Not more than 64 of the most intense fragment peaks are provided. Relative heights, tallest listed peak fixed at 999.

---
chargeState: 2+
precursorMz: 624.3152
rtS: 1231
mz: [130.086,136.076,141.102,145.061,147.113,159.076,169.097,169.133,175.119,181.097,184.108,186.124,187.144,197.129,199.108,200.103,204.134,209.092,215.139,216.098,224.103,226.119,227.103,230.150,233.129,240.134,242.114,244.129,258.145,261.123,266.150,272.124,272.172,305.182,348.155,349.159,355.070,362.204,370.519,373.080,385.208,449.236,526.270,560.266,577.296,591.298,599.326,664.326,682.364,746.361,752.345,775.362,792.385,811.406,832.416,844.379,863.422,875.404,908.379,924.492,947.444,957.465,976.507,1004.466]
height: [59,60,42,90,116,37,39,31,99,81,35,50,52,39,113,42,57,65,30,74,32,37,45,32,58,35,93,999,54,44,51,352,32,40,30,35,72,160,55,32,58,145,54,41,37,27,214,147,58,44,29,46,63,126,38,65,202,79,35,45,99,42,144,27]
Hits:
- (+43.01)-N(+0.98)LIAQSQSGTGK: 0.99
Molecular formula: C50H86N16O21
Calculated monoisotopic mass: 1246.6153 Da
Error: +0.4 ppm
Backbone bonds with an ion: 10 of 11
Assignments: a2 244.129; b2 272.124; y9 863.422; y4 362.204; y7 664.326; y5 449.236; y10 976.507; y1 147.113; SG internal 145.061; QS internal 216.098; y8 792.385; y1-NH3 130.086; b3 385.208; y2 204.134; y2-H2O 186.124; y8-NH3 775.362; AQ internal 200.103; y6-NH3 560.266; y3 305.182; GT internal 159.076; y6 577.296

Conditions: In terms of species, the sample is from Homo sapiens. Sample details: clinical group: histologically normal; time: fetal; material: heart; extract: SDS-PAGE gel protein fractionation; method: gel fractionation, LTQ Orbitrap Velos; fraction: 16. Ions fragmented via HCD.